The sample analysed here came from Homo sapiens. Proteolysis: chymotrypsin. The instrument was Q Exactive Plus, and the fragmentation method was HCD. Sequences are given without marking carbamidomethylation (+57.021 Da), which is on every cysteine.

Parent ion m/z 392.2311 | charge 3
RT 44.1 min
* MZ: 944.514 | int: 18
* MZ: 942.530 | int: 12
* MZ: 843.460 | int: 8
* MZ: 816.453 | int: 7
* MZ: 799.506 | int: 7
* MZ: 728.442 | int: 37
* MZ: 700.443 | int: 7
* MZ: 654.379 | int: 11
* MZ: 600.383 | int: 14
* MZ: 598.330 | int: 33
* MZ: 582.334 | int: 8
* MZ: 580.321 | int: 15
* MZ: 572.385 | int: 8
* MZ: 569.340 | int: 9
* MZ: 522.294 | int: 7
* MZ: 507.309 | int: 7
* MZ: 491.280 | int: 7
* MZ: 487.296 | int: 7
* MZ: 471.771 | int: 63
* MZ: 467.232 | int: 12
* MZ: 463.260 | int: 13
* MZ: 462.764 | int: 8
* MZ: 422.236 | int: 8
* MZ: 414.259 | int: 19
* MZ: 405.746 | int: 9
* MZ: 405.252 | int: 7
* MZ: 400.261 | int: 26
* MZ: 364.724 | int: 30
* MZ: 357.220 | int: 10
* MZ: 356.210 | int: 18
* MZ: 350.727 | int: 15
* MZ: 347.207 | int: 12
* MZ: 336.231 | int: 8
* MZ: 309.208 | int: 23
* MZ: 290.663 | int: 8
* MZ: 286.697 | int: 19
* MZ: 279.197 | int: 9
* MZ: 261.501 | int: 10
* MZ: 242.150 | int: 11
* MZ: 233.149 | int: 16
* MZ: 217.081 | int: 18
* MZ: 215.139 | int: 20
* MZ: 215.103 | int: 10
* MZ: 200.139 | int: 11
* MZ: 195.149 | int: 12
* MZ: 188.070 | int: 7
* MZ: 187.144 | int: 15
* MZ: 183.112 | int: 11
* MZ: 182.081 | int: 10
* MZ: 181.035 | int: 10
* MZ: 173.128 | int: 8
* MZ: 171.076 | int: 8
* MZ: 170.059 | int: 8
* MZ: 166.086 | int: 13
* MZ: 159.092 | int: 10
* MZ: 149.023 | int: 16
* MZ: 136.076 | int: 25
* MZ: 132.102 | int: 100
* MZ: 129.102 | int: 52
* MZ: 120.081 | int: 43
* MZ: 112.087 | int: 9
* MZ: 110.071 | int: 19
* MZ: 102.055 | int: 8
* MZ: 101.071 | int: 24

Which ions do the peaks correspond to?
{"132.102": "y1 +L", "233.149": "y2 +T", "487.296": "b4", "600.383": "b5 +L", "728.442": "b6 +Q", "364.724": "b6²⁺", "414.259": "b7²⁺ +V", "942.530": "b8 +D", "471.771": "b8²⁺", "522.294": "b9²⁺ +T", "215.139": "y2-H2O", "356.210": "b6-NH3²⁺", "405.252": "b7-H2O²⁺", "405.746": "b7-NH3²⁺", "462.764": "b8-H2O²⁺", "463.260": "b8-NH3²⁺", "572.385": "a5", "700.443": "a6", "101.071": "immonium Q", "112.087": "immonium R-NH3"}

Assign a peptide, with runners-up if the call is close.
RKTTLQVDTL (prob. 99%)

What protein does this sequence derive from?
Myosin-10 (MYH10, P35580), residues 1760 to 1769.

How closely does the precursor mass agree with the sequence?
The error is -0.2 ppm relative to the theoretical m/z of 392.2312.

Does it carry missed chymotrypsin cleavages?
1, on the C-terminal side of L5.